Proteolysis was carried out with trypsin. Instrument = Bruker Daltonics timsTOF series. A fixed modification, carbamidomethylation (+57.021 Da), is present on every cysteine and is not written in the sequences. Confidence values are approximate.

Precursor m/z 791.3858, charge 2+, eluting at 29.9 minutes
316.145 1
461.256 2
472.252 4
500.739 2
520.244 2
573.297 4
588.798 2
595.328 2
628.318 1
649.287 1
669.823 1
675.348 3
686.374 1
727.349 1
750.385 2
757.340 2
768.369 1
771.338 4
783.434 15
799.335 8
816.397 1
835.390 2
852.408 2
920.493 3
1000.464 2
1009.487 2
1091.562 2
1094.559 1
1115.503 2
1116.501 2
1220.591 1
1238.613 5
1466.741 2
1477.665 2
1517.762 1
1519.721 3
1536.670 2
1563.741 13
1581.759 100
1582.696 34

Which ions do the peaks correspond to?
mz,ion
472.252,y4
573.297,y5
686.374,y6
783.434,y7
920.493,y8
1091.562,y10
1238.613,y11
1466.741,y13
799.335,b7
1009.487,b9
316.145,a3
771.338,a7
1581.759,precursor

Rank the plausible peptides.
1. DDLFGNHPLTPEAR (0.99)

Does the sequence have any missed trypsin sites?
No missed sites.